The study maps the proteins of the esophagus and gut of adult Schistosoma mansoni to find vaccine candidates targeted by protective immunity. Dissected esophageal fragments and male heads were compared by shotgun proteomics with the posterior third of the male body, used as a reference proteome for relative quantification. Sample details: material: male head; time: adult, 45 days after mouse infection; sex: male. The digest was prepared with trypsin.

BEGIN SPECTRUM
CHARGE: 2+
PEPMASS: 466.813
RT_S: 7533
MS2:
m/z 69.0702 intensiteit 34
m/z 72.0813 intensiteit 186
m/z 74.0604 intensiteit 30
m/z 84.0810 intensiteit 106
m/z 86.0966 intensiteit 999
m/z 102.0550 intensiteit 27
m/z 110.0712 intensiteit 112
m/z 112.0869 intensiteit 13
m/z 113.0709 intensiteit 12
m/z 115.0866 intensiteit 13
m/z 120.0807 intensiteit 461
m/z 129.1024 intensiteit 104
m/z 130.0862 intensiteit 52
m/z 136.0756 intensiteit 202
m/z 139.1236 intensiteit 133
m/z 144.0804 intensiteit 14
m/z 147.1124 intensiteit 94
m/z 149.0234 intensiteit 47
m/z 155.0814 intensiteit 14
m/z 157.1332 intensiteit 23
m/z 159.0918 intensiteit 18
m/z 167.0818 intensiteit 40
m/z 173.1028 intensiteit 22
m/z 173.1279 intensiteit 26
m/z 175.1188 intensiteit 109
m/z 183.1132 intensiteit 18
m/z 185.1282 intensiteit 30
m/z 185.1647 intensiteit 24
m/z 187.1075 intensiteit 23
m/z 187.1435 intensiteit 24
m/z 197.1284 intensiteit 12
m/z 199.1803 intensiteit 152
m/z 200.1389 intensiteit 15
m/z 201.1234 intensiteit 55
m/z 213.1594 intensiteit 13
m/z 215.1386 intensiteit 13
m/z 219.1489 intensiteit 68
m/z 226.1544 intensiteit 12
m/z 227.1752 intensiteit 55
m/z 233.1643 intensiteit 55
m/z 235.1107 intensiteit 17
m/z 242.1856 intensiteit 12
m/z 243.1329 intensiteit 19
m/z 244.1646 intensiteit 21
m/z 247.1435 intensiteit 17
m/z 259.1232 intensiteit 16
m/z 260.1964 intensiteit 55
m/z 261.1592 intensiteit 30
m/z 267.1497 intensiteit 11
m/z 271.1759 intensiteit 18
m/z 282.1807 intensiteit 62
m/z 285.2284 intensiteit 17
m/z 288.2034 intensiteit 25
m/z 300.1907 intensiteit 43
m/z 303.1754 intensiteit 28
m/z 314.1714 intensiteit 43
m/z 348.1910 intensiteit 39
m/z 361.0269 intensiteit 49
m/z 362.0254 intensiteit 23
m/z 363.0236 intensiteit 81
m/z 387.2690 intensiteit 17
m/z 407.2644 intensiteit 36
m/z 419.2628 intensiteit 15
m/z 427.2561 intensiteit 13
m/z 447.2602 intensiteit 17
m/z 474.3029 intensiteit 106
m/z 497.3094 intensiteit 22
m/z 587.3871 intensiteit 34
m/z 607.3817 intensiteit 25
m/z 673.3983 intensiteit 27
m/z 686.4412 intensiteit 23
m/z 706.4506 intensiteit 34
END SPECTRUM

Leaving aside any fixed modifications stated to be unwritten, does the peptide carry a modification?
No, none.

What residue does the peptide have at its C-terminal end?
Lysine (K).

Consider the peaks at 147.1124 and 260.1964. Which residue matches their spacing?
The match is leucine or isoleucine (L/I): gap 113.0840, residue mass 113.0841.

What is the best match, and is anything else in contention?
ILVSIFIK (0.95)

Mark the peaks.
86.0966 is immonium L/I; 120.0807 is immonium F; 72.0813 is immonium V; 199.1803 is a2+; 84.0810 is immonium K-NH3; 129.1024 is y1-H2O+; 147.1124 is y1+; 282.1807 is int(LVS-H2O); 227.1752 is b2+; 201.1234 is int(SI); 233.1643 is int(IF-CO); 260.1964 is y2+; 130.0862 is y1-NH3+; 300.1907 is int(LVS); 348.1910 is int(SIF); 407.2644 is y3+; 706.4506 is y6+; 261.1592 is int(IF); 173.1279 is int(SI-CO); 607.3817 is y5+; 185.1647 is int(LV-CO); 187.1075 is int(VS); 183.1132 is int(SI-H2O); 447.2602 is int(VSIF); 213.1594 is int(LV); 242.1856 is y2-H2O+

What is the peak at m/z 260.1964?
You are looking at y2+ at m/z 260.1964, which corresponds to the last 2 residues (IK), charge 1+.

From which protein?
Arp2/3 complex 34 kDa subunit (G4VMP1), residues 55 to 62.

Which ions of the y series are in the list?
y1, y2, y3, y5 and y6.